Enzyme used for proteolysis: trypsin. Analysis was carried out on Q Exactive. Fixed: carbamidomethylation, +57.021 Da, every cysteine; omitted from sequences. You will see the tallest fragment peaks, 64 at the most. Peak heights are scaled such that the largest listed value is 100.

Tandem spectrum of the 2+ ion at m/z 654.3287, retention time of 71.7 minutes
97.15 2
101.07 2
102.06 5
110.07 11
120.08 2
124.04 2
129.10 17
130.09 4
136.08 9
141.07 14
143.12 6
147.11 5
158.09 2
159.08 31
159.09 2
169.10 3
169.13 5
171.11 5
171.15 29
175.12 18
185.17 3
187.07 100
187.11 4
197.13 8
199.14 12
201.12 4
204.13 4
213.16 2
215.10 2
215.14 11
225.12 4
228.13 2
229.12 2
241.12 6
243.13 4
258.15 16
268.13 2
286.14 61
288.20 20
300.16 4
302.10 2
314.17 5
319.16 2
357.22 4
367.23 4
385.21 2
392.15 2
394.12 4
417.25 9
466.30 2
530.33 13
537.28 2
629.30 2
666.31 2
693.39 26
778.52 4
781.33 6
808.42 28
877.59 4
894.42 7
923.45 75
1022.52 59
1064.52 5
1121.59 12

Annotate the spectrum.
175.12 -> y1 +R; 288.20 -> y2 +L; 417.25 -> y3 +E; 530.33 -> y4 +L; 693.39 -> y5 +Y; 808.42 -> y6 +D; 923.45 -> y7 +D; 1022.52 -> y8 +V; 1121.59 -> y9 +V; 187.07 -> b2 +GE; 286.14 -> b3 +V; 385.21 -> b4 +V; 158.09 -> y1-NH3; 268.13 -> b3-H2O; 159.08 -> a2; 258.15 -> a3; 357.22 -> a4; 171.15 -> internal VV-CO; 187.11 -> internal VD-CO; 199.14 -> internal VV; 201.12 -> internal EV-CO; 215.10 -> internal VD; 215.14 -> internal LE-CO; 225.12 -> internal LE-H2O; 229.12 -> internal EV; 243.13 -> internal LE; 314.17 -> internal VVD; 394.12 -> internal DDY; 102.06 -> immonium E; 136.08 -> immonium Y

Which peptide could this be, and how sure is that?
GEVVDDYLELR
Estimated probability: 99%

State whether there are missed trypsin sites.
The peptide contains none.

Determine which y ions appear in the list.
y1, y2, y3, y4, y5, y6, y7, y8 and y9.

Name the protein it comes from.
Pyruvate dehydrogenase complex repressor (Pden_2929, A1B669), residues 93 to 103.

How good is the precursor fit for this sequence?
The m/z should be 654.3275 in theory, so the error is +1.8 ppm.